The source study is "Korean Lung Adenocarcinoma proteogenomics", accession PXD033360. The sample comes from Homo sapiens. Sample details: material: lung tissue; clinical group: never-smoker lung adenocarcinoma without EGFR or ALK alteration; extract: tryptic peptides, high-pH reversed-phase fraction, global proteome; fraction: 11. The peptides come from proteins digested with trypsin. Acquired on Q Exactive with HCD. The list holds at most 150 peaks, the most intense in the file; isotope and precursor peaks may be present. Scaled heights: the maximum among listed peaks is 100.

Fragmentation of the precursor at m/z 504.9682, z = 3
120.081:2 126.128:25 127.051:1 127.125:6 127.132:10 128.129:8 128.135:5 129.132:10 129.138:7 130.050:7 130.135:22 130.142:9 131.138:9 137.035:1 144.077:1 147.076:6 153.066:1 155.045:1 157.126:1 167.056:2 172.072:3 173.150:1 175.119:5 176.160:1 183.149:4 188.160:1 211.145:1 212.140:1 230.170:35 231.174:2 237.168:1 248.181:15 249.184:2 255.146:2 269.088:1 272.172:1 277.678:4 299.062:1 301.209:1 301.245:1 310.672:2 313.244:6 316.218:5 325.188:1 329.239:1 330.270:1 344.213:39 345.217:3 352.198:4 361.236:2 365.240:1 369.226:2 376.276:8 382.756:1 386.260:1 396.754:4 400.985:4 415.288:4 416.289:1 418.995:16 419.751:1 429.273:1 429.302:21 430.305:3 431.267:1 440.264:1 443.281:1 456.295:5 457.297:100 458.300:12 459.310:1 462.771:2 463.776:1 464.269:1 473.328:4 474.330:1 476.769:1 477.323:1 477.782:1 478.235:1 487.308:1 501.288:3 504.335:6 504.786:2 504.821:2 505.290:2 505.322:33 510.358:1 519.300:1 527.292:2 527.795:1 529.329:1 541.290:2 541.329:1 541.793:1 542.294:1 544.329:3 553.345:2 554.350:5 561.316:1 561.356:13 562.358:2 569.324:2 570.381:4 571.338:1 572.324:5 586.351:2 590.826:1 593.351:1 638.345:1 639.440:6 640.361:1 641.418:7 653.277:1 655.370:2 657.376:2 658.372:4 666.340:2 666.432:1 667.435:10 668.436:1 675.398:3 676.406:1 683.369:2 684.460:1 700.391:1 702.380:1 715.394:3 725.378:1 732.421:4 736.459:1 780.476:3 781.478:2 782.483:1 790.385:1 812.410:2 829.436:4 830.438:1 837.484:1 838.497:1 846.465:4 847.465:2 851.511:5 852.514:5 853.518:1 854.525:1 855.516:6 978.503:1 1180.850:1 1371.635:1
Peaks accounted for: y1 at 147.08; y3 at 561.36; y4 at 675.40; y5 at 732.42; y6 at 846.47; b1 at 344.21; b2 at 457.30; b3 at 554.35; b4 at 667.44; b6 at 838.50; y2-NH3 at 487.31; y3-NH3 at 544.33; y4-NH3 at 658.37; y5-NH3 at 715.39; y6-NH3 at 829.44; a1 at 316.22; a2 at 429.30; a4 at 639.44; int. NG-CO at 144.08; int. NG at 172.07; int. LP-CO at 183.15; int. LP at 211.15; int. PIN at 325.19; int. GK[TMT6plex] at 415.29; int. NGK[TMT6plex] at 529.33; int. GNGK[TMT6plex] at 586.35; intact tag at 230.17; reporter at 126.13; reporter at 127.13; reporter at 127.13; reporter at 128.13; reporter at 128.14; reporter at 129.13; reporter at 129.14; reporter at 130.14; reporter at 130.14; reporter at 131.14; intact tag 13C at 231.17; b1 13C at 345.22; int. GK[TMT6plex] 13C at 416.29; a2 13C at 430.31; b2 13C at 458.30; y3 13C at 562.36; b4 13C at 668.44; y4 13C at 676.41; y6-NH3 13C at 830.44; y6 13C at 847.47
Best hit: [TMT6plex]-NLPINGNGK[TMT6plex]Q
How sure: very strong
Mods: a TMT 6/10/11-plex tag on the N-terminus and a TMT 6/10/11-plex tag on K9; Theoretical neutral mass: 1511.8826 Da; Intensity explained: 63%; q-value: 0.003; Protein match: Glutathione S-transferase P (GSTP1, P09211); Peptide ends: one end was not made by the enzyme; Order taken from the database: G8-K9